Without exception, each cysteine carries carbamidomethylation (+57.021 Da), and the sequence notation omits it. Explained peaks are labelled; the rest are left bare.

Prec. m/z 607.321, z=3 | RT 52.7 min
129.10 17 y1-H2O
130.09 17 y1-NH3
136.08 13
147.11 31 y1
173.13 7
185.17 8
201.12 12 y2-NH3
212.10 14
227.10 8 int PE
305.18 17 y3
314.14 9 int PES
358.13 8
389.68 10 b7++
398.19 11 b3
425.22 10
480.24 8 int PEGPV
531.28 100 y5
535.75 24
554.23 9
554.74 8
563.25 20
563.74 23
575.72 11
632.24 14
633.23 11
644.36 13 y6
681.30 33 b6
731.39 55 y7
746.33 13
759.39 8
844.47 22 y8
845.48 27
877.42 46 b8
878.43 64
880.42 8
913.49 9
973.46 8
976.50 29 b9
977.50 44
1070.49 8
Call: M(+15.99)IHPEGPVVISIPESAK
Estimated probability: 0.90
Not ruled out: MIH(+15.99)PEGPVVISIPESAK, 0.10
Intensity explained: 54%
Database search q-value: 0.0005
Protein: DNA, SC111 (AO090701000238, Q2U8Z1)
Measured neutral mass: 1818.941 Da
Residues the ladder does not order: M1-H3, P4-G6, P13-E14, S15-A16

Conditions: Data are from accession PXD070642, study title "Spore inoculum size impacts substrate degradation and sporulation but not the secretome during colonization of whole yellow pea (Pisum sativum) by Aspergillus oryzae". Species listed for the study: Lathyrus oleraceus and Aspergillus oryzae RIB40. Aqueous extracts of colonized peas; SDC lysis, TCEP/CAA reduction-alkylation, Lys-C/trypsin digestion, C18 cleanup; nanoLC C18 85 min gradient, Orbitrap Exploris 480 DDA HCD, technical triplicates. Sample conditions: material: aqueous extract of colonized pea; time: 7 days; medium: whole yellow pea (solid-state fermentation). Peptides were produced with trypsin as the protease. For these measurements the instrument was Orbitrap Exploris 480.